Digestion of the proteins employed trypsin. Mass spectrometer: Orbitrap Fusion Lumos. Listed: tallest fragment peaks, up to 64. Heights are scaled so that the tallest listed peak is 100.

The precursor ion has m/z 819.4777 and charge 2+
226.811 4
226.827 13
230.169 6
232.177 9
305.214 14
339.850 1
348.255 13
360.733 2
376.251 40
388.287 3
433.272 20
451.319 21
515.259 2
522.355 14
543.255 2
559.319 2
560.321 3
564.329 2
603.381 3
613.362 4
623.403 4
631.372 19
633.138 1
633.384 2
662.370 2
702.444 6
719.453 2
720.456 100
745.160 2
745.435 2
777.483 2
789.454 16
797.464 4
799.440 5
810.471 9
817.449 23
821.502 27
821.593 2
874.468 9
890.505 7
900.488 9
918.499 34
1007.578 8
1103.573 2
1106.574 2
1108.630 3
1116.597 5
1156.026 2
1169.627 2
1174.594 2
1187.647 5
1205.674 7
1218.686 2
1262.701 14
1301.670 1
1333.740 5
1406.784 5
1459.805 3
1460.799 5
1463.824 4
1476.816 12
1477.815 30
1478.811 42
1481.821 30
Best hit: (tmtpro)-AGPTWTPTAK(tmtpro)
Confidence: confident
Close rivals: nothing close
Formula: C63[13C]14H122N14[15N]4O20 | Calculated mass: 1636.9434 Da | Precursor error: -1.5 ppm | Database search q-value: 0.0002 | Neutral mass: 1636.941 Da | Order not shown by the fragments: none
Ion assignments: cleaved tag (305.214) | a1 (348.255) | b1 (376.251) | b2 (433.272) | y1 (451.319) | y2 (522.355) | a4 (603.381) | b4-H2O (613.362) | y3 (623.403) | b4 (631.372) | y4-H2O (702.444) | y4 (720.456) | a5 (789.454) | b5-H2O (799.440) | precursor-H2O++ (810.471) | b5 (817.449) | y5 (821.502) | a6 (890.505) | b6-H2O (900.488) | b6 (918.499) | y6 (1007.578) | y7 (1108.630) | b8 (1116.597) | b9-H2O (1169.627) | y8 (1205.674) | y9 (1262.701)